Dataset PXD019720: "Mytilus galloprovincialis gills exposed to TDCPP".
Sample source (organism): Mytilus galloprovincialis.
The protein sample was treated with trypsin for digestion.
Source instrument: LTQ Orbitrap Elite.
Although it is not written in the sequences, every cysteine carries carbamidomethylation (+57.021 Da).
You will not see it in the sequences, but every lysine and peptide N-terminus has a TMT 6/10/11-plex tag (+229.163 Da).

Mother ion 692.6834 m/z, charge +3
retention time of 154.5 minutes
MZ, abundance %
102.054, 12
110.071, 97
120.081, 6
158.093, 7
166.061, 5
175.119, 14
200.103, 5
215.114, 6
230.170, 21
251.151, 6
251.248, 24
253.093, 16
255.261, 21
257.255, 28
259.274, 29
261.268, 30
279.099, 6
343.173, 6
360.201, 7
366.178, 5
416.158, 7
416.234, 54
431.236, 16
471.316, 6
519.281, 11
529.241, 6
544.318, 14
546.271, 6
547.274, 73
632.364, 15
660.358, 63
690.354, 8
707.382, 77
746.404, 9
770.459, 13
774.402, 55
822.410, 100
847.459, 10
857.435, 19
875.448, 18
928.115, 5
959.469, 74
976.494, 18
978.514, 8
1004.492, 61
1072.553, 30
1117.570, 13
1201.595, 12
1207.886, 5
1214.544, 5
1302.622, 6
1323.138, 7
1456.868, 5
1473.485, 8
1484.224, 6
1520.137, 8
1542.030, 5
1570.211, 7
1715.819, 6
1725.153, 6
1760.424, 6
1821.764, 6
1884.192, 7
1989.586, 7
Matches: {"ADMINTELHDYLAQGR": "99%"}
Chemical formula: C86[13C]4H143N24[15N]O29S; Calculated monoisotopic mass: 2075.0309 Da; Bond coverage: 13 of 15; Observed mass: 2075.028 Da; Order not fixed by the main ion series: A1-D2, Q14-G15
Marked peaks: 102.054 = imm E, 110.071 = imm H, 158.093 = y1-NH3, 175.119 = y1, 200.103 = int AQ, 215.114 = y2-NH3, 230.170 = cleaved tag, 251.151 = int LH, 253.093 = int HD, 279.099 = int DY, 343.173 = y3-NH3, 360.201 = y3, 366.178 = int LHD, 416.158 = int HDY, 416.234 = b2, 431.236 = y4, 519.281 = a3, 529.241 = int LHDY, 544.318 = y5, 547.274 = b3, 632.364 = a4, 660.358 = b4, 690.354 = y6-NH3, 707.382 = y6, 746.404 = a5, 774.402 = b5, 822.410 = y7, 847.459 = a6, 857.435 = b6-H2O, 875.448 = b6, 959.469 = y8, 976.494 = a7, 1004.492 = b7, 1072.553 = y9, 1117.570 = b8, 1201.595 = y10